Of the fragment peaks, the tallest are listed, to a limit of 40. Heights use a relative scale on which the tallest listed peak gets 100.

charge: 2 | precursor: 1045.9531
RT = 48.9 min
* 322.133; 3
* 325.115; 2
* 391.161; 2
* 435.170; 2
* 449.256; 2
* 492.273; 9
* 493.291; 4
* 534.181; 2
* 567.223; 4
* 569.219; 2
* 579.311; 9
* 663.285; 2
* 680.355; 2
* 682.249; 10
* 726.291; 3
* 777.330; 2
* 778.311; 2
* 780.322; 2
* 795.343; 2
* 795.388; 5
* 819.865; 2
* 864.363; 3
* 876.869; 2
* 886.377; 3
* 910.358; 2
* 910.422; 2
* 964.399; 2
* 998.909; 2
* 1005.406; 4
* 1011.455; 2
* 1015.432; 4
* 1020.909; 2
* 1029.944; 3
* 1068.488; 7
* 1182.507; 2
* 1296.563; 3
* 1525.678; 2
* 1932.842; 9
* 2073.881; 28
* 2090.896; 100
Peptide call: SAYMNDLNNGTDDTSPTFK, very high
Mods: none | Formula: C87H131N23O35S | Theoretical neutral mass: 2089.8899 Da | Observed mass: 2089.892 Da
Assigned peaks:
ion	m/z
y4	492.273
y5	579.311
y6	680.355
y7	795.388
y8	910.422
y9	1011.455
y10	1068.488
y11	1182.507
y12	1296.563
y15^2+	819.865
y17	1932.842
b3	322.133
b5	567.223
b6	682.249
b7	795.343
y16-NH3^2+	876.869
b4-H2O	435.170
b7-H2O	777.330
b7-NH3	778.311
b9-H2O	1005.406
precursor	2090.896

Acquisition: The sample material stems from Flavobacterium johnsoniae. Experimental condition: medium: CYE medium. Protease for the digest: trypsin. MS/MS acquired on timsTOF Pro.